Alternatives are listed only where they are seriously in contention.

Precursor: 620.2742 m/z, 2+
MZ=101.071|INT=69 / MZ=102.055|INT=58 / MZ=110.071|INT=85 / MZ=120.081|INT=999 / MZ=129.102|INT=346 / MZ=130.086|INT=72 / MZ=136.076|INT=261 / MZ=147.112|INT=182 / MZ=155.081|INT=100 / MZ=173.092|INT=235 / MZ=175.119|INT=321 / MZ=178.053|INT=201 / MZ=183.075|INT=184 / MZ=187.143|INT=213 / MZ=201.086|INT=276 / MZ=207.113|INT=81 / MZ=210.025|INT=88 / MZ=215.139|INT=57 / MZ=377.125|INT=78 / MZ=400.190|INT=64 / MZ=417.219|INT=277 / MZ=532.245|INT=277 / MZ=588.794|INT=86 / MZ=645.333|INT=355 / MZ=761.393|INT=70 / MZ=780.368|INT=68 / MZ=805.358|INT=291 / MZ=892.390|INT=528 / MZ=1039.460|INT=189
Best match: EAFSC[Carbamidomethyl]IDQNR (99%)
Elemental formula: C50H78N16O19S | Theoretical neutral mass: 1238.5350 Da | Precursor mass error: -0.9 ppm | Bond coverage: 7 of 9 | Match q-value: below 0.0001 | Observed mass: 1238.534 Da | Stretches of unproven order: E1-A2, Q8-N9
Marked peaks: 101.07 is Q immonium, 102.06 is a1, 120.08 is F immonium, 173.09 is a2, 175.12 is y1, 183.08 is b2-H2O, 201.09 is b2, 400.19 is y3-NH3, 417.22 is y3, 532.25 is y4, 645.33 is y5, 805.36 is y6, 892.39 is y7, 1039.46 is y8

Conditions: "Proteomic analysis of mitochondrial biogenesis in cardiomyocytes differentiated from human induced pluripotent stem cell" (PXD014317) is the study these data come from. The study's record names Homo sapiens and Mus musculus. The sample: material: heart; time: adult (90 days); extract: mitochondria-enriched protein extract. The peptides result from digestion with trypsin. Which instrument? Q Exactive.